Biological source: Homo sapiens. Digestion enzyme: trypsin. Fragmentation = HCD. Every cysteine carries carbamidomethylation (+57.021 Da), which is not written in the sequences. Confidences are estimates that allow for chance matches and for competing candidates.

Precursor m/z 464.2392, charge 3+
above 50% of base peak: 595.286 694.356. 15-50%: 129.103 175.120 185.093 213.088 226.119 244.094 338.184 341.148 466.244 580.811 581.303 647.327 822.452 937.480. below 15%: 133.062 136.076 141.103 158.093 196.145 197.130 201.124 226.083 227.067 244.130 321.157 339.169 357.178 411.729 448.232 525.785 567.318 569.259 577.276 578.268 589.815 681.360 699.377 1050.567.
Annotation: y1+ = 175.120; y2+ = 338.184; y3+ = 466.244; y4+ = 595.286; y5+ = 694.356; y6+ = 822.452; y6++ = 411.729; y7+ = 937.480; y8+ = 1050.567; y8++ = 525.785; y9++ = 589.815; y10++ = 647.327; b2+ = 213.088; b3+ = 341.148; b5+ = 569.259; y1-NH3+ = 158.093; y2-NH3+ = 321.157; y3-H2O+ = 448.232; y4-H2O+ = 577.276; y5-NH3++ = 339.169; y9-H2O++ = 580.811; y9-NH3++ = 581.303; a2+ = 185.093; internal DQ = 244.094; internal DK = 244.130; internal DQL = 357.178; Imm-Y = 136.076
Sequences that fit:
#1 PDQLDKVEQYR: 0.99
Modifications: none; Intensity explained: 83%; Species: Homo sapiens; Observed mass: 1389.696 Da; Order not shown by the fragments: none